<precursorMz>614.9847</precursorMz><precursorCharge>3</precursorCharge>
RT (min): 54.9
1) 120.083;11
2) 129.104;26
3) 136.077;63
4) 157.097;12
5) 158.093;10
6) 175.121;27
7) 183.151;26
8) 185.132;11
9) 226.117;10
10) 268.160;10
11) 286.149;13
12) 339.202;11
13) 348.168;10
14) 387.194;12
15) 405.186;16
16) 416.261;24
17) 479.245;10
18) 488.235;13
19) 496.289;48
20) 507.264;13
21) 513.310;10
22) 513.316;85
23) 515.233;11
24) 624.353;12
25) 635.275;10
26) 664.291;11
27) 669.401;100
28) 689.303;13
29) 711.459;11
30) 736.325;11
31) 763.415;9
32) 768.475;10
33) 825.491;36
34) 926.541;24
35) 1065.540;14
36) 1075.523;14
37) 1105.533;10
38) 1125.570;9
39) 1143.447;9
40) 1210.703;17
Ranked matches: {"M[Oxidation]EKFTTYTGVGVPLQR": "confident"}
PTMs: oxidation on M1; Chemical formula: C82H131N21O25S; Error: -1.2 ppm; Share of listed intensity explained: 67%; Source protein: 3-isopropylmalate dehydratase small subunit (leuD, Q8NQV7); Protein positions: 1-16; Protein's organism: Corynebacterium glutamicum; Neutral mass: 1841.932 Da; Residues whose order the peaks leave open: M1-K3, F4-Y7, G11-V12, L14-Q15
Ions assigned: 120.083 -> imm F, 129.104 -> int(GV-CO), 136.077 -> imm Y, 157.097 -> int(GV), 158.093 -> y1-NH3, 175.121 -> y1, 286.149 -> y2-NH3, 339.202 -> int(PLQ), 405.186 -> b3, 416.261 -> y3, 496.289 -> y4-NH3, 513.316 -> y4, 635.275 -> b5-H2O, 669.401 -> y6, 736.325 -> b6-H2O, 768.475 -> y7, 825.491 -> y8, 926.541 -> y9

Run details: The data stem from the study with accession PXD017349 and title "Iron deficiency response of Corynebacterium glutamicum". Sample origin: Corynebacterium glutamicum ATCC 13032. Conditions of this sample: strain: ATCC 13032; genotype: wild type; material: cells; medium: glucose minimal medium; time: late exponential phase; treatment: regular iron; dose: 36 µM iron. Proteolysis: trypsin. Spectrometer: TripleTOF 6600.